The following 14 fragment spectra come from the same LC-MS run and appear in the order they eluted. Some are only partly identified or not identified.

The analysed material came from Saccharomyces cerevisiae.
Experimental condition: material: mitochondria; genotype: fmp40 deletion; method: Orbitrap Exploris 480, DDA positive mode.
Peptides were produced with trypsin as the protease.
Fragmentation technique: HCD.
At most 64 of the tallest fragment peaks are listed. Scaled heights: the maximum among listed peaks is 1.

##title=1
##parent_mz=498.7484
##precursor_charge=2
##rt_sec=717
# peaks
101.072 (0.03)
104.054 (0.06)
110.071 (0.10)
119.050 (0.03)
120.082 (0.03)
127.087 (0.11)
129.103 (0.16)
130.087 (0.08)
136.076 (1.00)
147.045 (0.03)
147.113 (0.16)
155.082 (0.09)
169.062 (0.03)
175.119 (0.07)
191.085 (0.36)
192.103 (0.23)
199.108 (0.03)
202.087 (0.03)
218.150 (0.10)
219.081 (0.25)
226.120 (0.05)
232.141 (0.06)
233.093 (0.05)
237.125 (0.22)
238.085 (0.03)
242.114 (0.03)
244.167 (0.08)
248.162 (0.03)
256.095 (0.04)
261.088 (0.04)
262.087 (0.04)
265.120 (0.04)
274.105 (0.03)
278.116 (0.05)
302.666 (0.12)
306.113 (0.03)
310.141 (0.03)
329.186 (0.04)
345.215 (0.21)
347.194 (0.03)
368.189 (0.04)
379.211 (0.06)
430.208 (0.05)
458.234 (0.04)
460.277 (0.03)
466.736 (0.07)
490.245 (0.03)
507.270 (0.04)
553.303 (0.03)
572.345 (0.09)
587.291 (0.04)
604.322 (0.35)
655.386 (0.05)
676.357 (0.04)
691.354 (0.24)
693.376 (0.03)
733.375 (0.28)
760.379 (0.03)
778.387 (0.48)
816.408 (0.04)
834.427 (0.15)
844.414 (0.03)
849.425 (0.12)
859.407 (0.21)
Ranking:
- YNM[Oxidation]GGIPTK (likely)
Fragment annotation: 104.054 -> Imm-M | 129.103 -> y1-H2O | 130.087 -> y1-NH3 | 136.076 -> Imm-Y | 147.113 -> y1 | 248.162 -> y2 | 261.088 -> b2-NH3 | 262.087 -> internal M[Oxidation]GG | 278.116 -> b2 | 345.215 -> y3 | 572.345 -> y6 | 655.386 -> y7-CH4SO | 816.408 -> y8-NH3

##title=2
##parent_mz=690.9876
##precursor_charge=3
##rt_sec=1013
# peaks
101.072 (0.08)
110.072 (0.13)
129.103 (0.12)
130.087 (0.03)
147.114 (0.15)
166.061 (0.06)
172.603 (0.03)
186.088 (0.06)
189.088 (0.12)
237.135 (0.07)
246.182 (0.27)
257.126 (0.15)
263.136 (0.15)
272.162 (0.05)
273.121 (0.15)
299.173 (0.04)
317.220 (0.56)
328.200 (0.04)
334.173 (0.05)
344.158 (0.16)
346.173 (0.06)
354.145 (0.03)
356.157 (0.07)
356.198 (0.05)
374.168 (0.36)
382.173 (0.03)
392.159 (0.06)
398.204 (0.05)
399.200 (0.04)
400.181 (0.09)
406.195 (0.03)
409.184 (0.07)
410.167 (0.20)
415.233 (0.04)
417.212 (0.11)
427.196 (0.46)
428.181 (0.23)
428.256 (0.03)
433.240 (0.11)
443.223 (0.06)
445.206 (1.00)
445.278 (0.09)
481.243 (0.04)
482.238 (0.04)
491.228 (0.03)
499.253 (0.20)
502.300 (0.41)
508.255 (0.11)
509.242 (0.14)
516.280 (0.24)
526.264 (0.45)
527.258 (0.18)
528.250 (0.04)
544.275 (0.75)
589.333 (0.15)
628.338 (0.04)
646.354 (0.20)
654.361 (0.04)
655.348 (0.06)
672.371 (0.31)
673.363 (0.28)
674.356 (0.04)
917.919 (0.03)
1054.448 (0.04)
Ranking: unknown

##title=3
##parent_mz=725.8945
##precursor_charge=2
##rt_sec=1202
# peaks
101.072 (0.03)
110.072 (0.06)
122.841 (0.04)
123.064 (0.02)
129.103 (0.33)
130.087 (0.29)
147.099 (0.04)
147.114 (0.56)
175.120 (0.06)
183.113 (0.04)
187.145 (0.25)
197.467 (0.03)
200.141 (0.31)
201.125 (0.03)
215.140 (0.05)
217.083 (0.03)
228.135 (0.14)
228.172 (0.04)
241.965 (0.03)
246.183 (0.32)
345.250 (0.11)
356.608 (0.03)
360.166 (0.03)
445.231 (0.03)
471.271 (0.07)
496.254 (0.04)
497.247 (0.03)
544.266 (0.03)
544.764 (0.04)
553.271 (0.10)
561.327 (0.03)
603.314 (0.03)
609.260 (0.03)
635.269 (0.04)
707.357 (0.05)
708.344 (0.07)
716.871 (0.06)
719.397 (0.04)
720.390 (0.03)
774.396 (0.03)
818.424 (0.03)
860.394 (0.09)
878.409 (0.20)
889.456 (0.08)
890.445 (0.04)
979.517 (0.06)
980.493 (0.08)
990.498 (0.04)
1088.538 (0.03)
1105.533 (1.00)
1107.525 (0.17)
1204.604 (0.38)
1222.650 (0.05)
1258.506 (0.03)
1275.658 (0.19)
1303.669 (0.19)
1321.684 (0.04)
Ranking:
- NISRPYSATDVVK picked at isotope +1 (confident)
Modified residues: none
Molecular formula: C63H104N18O21
Monoisotopic mass: 1448.7623 Da
Residues the ladder does not order: N1-I2, S3-R4, P5-Y6
Fragment annotation: 129.103 -> y1-H2O | 130.087 -> y1-NH3 | 147.114 -> y1 | 183.113 -> internal IS-H2O | 200.141 -> a2 | 201.125 -> internal IS | 217.083 -> internal TD | 228.135 -> b2 | 228.172 -> y2-H2O | 246.183 -> y2 | 345.250 -> y3 | 445.231 -> b8++ | 471.271 -> b4 | 544.266 -> b10-H2O++ | 544.764 -> b10-H2O++ M+1 | 553.271 -> b10++ | 561.327 -> y5 | 603.314 -> y11-NH3++ | 635.269 -> internal PYSATD | 716.871 -> parent-NH3++ | 719.397 -> y7 | 818.424 -> b7 | 889.456 -> b8 | 979.517 -> y9 | 990.498 -> b9 | 1105.533 -> b10 | 1204.604 -> b11 | 1222.650 -> y11 | 1303.669 -> b12

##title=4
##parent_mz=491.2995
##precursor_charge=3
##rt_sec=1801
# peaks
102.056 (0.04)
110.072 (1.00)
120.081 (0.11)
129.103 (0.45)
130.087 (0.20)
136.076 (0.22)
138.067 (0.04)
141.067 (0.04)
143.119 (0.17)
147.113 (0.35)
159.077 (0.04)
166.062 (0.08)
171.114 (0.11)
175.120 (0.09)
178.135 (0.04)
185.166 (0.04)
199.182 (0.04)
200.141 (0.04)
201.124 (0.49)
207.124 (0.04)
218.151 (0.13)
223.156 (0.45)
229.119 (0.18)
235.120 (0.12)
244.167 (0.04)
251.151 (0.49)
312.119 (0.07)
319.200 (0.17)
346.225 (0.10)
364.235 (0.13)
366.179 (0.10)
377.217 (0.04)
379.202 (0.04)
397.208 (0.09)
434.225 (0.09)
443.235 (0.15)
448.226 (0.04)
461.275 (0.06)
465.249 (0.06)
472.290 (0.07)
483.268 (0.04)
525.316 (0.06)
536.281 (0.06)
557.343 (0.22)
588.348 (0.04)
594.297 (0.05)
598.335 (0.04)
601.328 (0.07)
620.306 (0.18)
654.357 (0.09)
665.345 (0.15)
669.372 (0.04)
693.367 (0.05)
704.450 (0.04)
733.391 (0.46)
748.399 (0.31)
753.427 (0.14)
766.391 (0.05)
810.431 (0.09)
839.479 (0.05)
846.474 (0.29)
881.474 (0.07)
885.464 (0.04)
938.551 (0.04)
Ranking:
- AVLHLVAVAHSAGVK (probable)
Modified residues: none
Molecular formula: C67H114N20O17
Monoisotopic mass: 1470.8671 Da
Residues the ladder does not order: A1-V2, L3-L5, S11-V14
Fragment annotation: 110.072 -> Imm-H | 129.103 -> y1-H2O | 130.087 -> y1-NH3 | 143.119 -> a2 | 147.113 -> y1 | 171.114 -> b2 | 364.235 -> internal LHL | 461.275 -> y5 | 598.335 -> y6 | 669.372 -> y7 | 704.450 -> b7 | 839.479 -> y9 | 938.551 -> y10

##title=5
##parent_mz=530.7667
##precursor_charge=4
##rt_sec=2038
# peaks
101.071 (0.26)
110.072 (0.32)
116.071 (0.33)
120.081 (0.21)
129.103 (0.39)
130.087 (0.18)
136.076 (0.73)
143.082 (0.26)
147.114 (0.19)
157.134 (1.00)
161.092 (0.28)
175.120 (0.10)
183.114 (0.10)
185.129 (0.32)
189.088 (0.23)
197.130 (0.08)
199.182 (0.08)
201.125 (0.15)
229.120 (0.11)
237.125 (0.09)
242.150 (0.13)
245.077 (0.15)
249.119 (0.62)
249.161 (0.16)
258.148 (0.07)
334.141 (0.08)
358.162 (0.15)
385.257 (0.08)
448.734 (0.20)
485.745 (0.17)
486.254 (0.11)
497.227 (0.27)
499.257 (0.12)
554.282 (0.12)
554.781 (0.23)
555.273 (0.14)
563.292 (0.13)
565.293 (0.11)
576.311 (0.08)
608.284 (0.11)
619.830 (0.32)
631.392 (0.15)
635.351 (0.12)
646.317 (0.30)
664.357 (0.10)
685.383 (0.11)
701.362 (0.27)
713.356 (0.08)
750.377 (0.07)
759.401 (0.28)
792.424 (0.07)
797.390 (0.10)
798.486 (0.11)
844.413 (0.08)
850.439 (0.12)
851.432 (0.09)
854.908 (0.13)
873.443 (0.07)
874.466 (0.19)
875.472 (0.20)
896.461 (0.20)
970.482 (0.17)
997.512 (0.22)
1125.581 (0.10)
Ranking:
- ALLNN[Deamidated]SHLFHQMHTEAQK (likely)
- ALLN[Deamidated]NSHLFHQMHTEAQK (unlikely)
Fragment annotation (best match): 101.071 -> Imm-Q | 110.072 -> Imm-H | 120.081 -> Imm-F | 129.103 -> y1-H2O | 130.087 -> y1-NH3 | 147.114 -> y1 | 157.134 -> a2 | 185.129 -> b2 | 229.120 -> y4-H2O++ | 258.148 -> y2-NH3 | 555.273 -> y9++ | 576.311 -> y5 | 608.284 -> y15+++ | 713.356 -> y6 | 797.390 -> y13++ | 844.413 -> y7 | 854.908 -> y14++

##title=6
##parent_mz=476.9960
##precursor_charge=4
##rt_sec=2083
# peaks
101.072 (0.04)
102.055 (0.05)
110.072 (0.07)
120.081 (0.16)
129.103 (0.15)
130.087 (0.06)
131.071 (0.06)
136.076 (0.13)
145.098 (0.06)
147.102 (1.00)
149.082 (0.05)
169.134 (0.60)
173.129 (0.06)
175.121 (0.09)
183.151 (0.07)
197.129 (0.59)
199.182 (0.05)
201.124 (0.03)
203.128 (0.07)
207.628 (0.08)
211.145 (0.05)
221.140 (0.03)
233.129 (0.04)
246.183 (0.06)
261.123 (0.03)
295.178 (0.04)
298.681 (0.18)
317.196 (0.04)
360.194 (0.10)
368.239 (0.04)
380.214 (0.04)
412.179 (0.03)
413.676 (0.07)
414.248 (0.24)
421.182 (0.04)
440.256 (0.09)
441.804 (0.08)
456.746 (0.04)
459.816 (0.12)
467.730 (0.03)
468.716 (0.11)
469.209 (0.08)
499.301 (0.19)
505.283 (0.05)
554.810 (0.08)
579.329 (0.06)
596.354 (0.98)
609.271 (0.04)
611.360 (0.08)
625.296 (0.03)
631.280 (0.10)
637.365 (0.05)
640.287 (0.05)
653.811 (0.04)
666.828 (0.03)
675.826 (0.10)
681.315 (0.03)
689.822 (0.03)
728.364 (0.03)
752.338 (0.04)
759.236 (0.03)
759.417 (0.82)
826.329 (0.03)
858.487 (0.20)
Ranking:
- TAFKPHELTESVLPAAR + a calcium ion in place of two protons (+37.947 Da) (site open) (possible)
Fragment annotation: 102.055 -> Imm-E | 110.072 -> Imm-H | 120.081 -> Imm-F | 145.098 -> a2 | 175.121 -> y1 | 207.628 -> y4++ | 317.196 -> y3 | 414.248 -> y4 | 631.280 -> b11-H2O++ | 640.287 -> b11++ | 681.315 -> b12-NH3++ | 689.822 -> b12++

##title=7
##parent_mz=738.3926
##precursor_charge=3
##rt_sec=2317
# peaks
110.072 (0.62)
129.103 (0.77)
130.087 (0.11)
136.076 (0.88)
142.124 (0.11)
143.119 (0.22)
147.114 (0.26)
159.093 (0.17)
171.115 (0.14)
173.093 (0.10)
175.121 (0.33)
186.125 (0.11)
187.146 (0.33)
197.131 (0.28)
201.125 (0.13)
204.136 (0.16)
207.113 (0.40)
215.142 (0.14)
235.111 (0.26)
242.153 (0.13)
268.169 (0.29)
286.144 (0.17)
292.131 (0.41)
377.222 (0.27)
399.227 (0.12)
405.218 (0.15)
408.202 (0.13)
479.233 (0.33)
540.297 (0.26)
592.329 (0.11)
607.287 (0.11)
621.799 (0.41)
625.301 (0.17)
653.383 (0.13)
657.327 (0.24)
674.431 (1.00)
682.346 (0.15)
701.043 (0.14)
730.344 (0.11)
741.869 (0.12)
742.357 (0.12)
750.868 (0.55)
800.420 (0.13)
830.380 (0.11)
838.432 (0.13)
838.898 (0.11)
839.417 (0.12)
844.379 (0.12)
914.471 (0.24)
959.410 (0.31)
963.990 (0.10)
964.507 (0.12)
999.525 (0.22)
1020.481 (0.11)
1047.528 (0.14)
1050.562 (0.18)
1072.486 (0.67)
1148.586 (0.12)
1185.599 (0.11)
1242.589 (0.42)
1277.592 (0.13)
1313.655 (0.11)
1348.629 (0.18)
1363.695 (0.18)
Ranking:
- LTAVDLVHSQTGAEHLHIDR picked at isotope +1 (confident)
Modified residues: none
Molecular formula: C95H154N30O31
Monoisotopic mass: 2211.1396 Da
Residues the ladder does not order: L1-T2, D5-L6, S9-Q10, G12-H15, H17-D19
Fragment annotation: 110.072 -> Imm-H | 175.121 -> y1 | 187.146 -> a2 | 197.131 -> b2-H2O | 215.142 -> b2 | 268.169 -> b3-H2O | 286.144 -> internal AVD | 399.227 -> internal AVDL | 540.297 -> y4 | 653.383 -> y5 | 682.346 -> y12++ | 741.869 -> y13-H2O++ | 742.357 -> y13-NH3++ | 750.868 -> y13++ | 800.420 -> y14++ | 914.471 -> y16++ | 963.990 -> y17++ | 999.525 -> y18++ | 1047.528 -> y9 | 1148.586 -> y10 | 1363.695 -> y12

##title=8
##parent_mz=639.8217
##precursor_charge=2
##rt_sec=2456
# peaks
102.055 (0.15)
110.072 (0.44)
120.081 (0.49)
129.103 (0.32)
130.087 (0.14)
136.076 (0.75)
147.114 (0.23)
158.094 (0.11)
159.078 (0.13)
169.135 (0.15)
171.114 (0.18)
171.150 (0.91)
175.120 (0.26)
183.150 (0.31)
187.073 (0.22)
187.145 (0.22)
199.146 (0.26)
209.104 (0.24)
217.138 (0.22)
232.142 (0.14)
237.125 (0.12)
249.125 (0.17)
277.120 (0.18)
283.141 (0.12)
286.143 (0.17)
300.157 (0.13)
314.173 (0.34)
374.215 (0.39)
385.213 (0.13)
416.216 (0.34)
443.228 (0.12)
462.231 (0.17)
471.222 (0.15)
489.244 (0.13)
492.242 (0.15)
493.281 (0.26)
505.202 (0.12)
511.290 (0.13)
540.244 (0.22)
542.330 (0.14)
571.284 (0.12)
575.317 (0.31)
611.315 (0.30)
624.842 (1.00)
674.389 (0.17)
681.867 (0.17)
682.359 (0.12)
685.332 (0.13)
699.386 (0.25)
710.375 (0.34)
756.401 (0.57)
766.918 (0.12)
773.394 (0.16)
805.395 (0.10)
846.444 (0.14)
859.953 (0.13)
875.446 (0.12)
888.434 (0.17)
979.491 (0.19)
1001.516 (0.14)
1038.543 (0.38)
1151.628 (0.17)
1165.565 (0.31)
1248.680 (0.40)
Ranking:
- IGESW[Dioxidation]VITEGR (possible)
Fragment annotation: 102.055 -> Imm-E | 158.094 -> y1-NH3 | 171.114 -> b2 | 175.120 -> y1 | 232.142 -> y2 | 300.157 -> b3 | 462.231 -> y4 | 575.317 -> y5 | 674.389 -> y6 | 979.491 -> y8 | 1165.565 -> y10

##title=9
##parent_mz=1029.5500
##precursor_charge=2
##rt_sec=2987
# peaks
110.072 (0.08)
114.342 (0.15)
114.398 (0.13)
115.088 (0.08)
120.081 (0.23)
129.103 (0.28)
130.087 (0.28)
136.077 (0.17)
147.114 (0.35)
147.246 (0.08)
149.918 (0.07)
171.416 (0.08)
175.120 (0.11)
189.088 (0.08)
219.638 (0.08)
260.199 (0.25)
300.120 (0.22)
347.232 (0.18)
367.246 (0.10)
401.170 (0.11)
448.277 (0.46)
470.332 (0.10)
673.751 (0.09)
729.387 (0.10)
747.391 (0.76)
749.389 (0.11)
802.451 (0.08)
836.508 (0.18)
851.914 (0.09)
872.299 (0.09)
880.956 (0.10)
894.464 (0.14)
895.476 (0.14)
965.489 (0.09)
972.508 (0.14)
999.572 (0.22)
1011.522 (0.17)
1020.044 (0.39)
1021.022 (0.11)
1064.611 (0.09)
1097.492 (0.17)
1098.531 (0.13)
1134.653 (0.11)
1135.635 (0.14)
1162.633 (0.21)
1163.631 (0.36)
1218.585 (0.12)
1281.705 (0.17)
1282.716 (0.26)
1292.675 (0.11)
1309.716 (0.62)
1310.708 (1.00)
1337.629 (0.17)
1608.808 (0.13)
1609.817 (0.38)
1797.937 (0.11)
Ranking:
- IPRPVSSVYYFPSDTSIK picked at isotope +2 (confident)
Modified residues: none
Molecular formula: C96H146N22O28
Monoisotopic mass: 2055.0677 Da
Residues the ladder does not order: I1-R3, P4-V8, P12-D14
Fragment annotation: 120.081 -> Imm-F | 129.103 -> y1-H2O | 130.087 -> y1-NH3 | 136.077 -> Imm-Y | 147.114 -> y1 | 189.088 -> internal TS | 260.199 -> y2 | 300.120 -> internal PSD | 347.232 -> y3 | 367.246 -> b3 | 401.170 -> internal PSDT | 448.277 -> y4 | 729.387 -> y7-H2O | 747.391 -> y7 | 836.508 -> b8 | 894.464 -> y8 | 999.572 -> b9 | 1020.044 -> parent-NH3++ | 1162.633 -> b10 | 1163.631 -> b10 M+1 | 1281.705 -> a11 | 1282.716 -> a11 M+1 | 1292.675 -> b11-NH3 | 1309.716 -> b11 | 1310.708 -> b11 M+1 | 1608.808 -> b14 | 1609.817 -> b14 M+1

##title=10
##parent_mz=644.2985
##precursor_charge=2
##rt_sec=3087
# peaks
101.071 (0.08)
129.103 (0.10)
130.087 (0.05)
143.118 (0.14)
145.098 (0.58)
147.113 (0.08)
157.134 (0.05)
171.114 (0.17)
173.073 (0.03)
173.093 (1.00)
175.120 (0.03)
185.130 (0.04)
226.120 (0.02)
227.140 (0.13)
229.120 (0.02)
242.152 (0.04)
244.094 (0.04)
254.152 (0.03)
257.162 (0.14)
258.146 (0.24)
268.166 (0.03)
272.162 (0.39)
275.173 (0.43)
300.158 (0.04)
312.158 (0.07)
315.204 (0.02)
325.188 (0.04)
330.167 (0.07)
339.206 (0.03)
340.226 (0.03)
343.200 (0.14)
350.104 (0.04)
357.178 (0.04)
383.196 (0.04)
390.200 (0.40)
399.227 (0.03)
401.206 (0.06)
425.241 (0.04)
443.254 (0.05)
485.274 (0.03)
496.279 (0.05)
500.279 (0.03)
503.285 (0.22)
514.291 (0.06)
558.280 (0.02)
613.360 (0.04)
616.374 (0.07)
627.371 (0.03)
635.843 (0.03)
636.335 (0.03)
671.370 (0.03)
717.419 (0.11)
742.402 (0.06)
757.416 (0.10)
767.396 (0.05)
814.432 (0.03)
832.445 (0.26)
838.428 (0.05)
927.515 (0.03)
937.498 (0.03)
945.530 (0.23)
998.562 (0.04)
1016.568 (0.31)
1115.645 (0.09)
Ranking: none found

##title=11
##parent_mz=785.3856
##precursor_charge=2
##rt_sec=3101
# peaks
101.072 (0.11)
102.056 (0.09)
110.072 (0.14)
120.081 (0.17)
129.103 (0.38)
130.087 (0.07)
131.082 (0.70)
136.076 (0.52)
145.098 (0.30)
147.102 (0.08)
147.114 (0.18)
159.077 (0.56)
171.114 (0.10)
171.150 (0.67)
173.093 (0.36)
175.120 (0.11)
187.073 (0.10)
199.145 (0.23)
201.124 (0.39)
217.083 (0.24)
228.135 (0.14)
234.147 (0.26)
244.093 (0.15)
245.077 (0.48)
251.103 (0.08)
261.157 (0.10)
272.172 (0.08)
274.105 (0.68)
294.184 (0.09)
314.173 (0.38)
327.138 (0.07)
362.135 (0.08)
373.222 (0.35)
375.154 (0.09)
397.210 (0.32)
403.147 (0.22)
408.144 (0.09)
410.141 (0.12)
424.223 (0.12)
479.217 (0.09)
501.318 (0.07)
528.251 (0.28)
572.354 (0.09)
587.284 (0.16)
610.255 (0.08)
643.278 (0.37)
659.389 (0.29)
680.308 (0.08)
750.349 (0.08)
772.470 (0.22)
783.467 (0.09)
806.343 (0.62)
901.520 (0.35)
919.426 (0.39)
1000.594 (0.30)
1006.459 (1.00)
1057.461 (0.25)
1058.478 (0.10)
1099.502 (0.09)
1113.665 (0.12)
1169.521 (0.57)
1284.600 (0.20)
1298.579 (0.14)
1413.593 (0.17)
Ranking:
- TALGGLGSYYYYNK (confident)
Modified residues: none
Molecular formula: C74H104N16O22
Monoisotopic mass: 1568.7511 Da
Residues the ladder does not order: T1-A2, G4-L6, G7-Y9
Fragment annotation: 129.103 -> y1-H2O | 130.087 -> y1-NH3 | 136.076 -> Imm-Y | 145.098 -> a2 | 147.114 -> y1 | 173.093 -> b2 | 261.157 -> y2 | 424.223 -> y3 | 587.284 -> y4 | 750.349 -> y5 | 1057.461 -> y8 | 1284.600 -> y11

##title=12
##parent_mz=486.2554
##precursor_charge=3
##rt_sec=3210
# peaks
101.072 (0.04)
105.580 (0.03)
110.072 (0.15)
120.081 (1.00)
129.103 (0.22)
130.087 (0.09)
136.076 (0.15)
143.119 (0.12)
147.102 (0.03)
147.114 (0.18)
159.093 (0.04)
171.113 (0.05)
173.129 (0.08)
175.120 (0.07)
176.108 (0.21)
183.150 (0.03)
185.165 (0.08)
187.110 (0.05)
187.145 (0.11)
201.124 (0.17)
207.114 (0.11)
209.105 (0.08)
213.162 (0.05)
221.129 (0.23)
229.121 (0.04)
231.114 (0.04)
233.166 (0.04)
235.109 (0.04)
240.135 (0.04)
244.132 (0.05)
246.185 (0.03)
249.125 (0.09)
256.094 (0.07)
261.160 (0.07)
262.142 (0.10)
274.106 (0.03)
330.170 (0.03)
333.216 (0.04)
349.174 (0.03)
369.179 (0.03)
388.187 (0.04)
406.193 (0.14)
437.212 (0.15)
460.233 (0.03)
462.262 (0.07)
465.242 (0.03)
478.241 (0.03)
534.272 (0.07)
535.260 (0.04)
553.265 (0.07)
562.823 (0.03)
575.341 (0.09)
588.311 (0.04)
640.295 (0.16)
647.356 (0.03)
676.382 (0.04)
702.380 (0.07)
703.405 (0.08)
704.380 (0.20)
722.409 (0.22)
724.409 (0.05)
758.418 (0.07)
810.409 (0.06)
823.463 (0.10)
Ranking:
- AHIDPLGISFGSN[Deamidated]K (confident)
Modified residues: deamidation on N13
Molecular formula: C65H101N17O21
Monoisotopic mass: 1455.7358 Da
Residues the ladder does not order: A1-H2, I3-D4
Fragment annotation: 110.072 -> Imm-H | 120.081 -> Imm-F | 129.103 -> y1-H2O | 130.087 -> y1-NH3 | 143.119 -> internal LG-CO | 147.114 -> y1 | 171.113 -> internal LG | 173.129 -> internal IS-CO | 201.124 -> internal IS | 207.114 -> internal SF-CO | 209.105 -> b2 | 229.121 -> internal ID | 235.109 -> internal SF | 244.132 -> y2-H2O | 262.142 -> y2 | 349.174 -> y3 | 388.187 -> y4-H2O | 406.193 -> y4 | 437.212 -> b4 | 534.272 -> b5 | 535.260 -> y5-H2O | 553.265 -> y5 | 640.295 -> y6 | 647.356 -> b6 | 676.382 -> a7 | 704.380 -> b7 | 810.409 -> y8

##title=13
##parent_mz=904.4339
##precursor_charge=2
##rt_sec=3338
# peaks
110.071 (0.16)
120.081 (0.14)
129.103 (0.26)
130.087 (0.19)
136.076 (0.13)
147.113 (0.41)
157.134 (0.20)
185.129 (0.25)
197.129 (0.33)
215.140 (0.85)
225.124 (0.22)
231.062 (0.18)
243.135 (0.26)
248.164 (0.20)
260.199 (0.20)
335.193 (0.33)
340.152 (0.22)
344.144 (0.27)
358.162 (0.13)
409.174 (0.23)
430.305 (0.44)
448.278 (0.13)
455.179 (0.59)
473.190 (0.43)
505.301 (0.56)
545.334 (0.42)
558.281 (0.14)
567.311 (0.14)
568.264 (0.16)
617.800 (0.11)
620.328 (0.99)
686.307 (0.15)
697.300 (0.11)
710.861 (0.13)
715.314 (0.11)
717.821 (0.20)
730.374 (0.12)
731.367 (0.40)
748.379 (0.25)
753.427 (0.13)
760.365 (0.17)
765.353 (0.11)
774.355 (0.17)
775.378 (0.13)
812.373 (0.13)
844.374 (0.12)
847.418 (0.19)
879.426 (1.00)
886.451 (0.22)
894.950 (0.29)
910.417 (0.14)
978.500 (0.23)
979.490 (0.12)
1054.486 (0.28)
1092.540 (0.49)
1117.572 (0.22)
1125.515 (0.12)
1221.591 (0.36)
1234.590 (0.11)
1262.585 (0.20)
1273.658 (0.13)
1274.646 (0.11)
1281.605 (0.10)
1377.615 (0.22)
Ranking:
- EIDDLENVMQN[Deamidated]GLSTK picked at isotope +1 (probable)
Modified residues: deamidation on N11
Molecular formula: C74H123N19O31S
Monoisotopic mass: 1805.8353 Da
Residues the ladder does not order: E1-I2
Fragment annotation: 129.103 -> y1-H2O | 130.087 -> y1-NH3 | 147.113 -> y1 | 215.140 -> a2 | 225.124 -> b2-H2O | 231.062 -> internal DD | 243.135 -> b2 | 248.164 -> y2 | 335.193 -> y3 | 340.152 -> b3-H2O | 344.144 -> internal IDD | 358.162 -> b3 | 448.278 -> y4 | 455.179 -> b4-H2O | 473.190 -> b4 | 505.301 -> y5 | 568.264 -> b5-H2O | 620.328 -> y6 | 697.300 -> b6-H2O | 715.314 -> b6 | 730.374 -> y7-H2O | 731.367 -> y7-NH3 | 748.379 -> y7 | 774.355 -> y14-NH3++ | 879.426 -> y8 | 910.417 -> b8-H2O | 978.500 -> y9 | 1092.540 -> y10 | 1221.591 -> y11

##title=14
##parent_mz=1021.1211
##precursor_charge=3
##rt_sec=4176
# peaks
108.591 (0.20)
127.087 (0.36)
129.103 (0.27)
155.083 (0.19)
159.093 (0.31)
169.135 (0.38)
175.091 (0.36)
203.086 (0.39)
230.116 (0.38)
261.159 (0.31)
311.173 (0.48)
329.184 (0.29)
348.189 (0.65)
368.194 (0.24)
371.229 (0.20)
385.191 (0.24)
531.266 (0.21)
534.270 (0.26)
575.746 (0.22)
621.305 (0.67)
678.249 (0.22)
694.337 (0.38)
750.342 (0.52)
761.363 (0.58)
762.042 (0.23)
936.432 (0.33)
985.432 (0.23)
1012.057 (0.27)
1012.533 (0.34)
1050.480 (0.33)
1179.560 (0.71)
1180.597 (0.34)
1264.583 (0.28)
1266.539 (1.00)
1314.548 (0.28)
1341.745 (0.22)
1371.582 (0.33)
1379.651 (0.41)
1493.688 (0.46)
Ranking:
- AMVTQYGM[Oxidation]SDDVGPVNLSENWESWSNK picked at isotope +1 (confident)
Modified residues: oxidation on M8
Molecular formula: C131H194N34O47S2
Monoisotopic mass: 3059.3277 Da
Residues the ladder does not order: A1-M2, V3-Q5, G7-S9, D10-V12, P14-V15, S18-E19, N26-K27
Fragment annotation: 127.087 -> internal GP-CO | 129.103 -> y1-H2O | 155.083 -> internal GP | 159.093 -> Imm-W | 175.091 -> a2 | 203.086 -> b2 | 230.116 -> internal TQ | 261.159 -> y2 | 311.173 -> internal PVN | 329.184 -> internal VTQ | 348.189 -> y3 | 385.191 -> b4-H2O | 531.266 -> b5 | 534.270 -> y4 | 621.305 -> y5 | 694.337 -> b6 | 750.342 -> y6 | 936.432 -> y7 | 985.432 -> b9 | 1050.480 -> y8 | 1266.539 -> y10 | 1314.548 -> b12 | 1371.582 -> b13 | 1379.651 -> y11 | 1493.688 -> y12